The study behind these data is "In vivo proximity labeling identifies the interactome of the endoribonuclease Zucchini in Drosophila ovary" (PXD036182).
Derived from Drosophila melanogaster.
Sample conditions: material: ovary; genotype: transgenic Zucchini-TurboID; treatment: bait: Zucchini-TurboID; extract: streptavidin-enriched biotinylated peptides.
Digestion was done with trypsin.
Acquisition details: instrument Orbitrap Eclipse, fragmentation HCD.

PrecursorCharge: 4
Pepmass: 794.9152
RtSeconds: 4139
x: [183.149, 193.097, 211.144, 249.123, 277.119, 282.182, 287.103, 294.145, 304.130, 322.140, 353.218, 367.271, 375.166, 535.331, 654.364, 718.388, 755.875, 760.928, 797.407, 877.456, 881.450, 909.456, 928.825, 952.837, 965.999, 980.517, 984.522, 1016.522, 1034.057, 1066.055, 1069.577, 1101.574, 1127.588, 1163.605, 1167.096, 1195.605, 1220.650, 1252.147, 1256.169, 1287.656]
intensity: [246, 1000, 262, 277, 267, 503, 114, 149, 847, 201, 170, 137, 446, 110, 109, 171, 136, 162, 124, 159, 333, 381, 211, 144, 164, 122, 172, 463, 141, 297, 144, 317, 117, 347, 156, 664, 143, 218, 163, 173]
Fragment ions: y14++ at 755.88 | y17++ +GHL at 909.46 | y18++ +L at 966.00 | y19++ +T at 1016.52 | y20++ +V at 1066.06 | y21++ +A at 1101.57 | y22++ +M at 1167.10 | y23++ +G at 1195.61 | y23+++ at 797.41 | y24++ +I at 1252.15 | y25++ +A at 1287.66 | y27+++ +PL at 928.83 | b2 +(cam)-YT at 322.14 | y17-CH4SO++ at 877.46 | y19-CH4SO++ at 984.52 | y20-CH4SO++ at 1034.06 | y21-CH4SO++ at 1069.58 | y23-CH4SO++ at 1163.61 | b2-H2O at 304.13 | b3-H2O at 375.17 | b11-H2O at 1127.59 | a1 at 193.10 | a2 at 294.15 | PL-CO internal at 183.15 | PL internal at 211.14 | APL internal at 282.18 | APLA internal at 353.22
Top candidate: (cam)-YTAPLAIGMAVTLGHLGTIRYTGASM(ox)NPAR (unlikely, 30%)
Observed mass: 3175.632 Da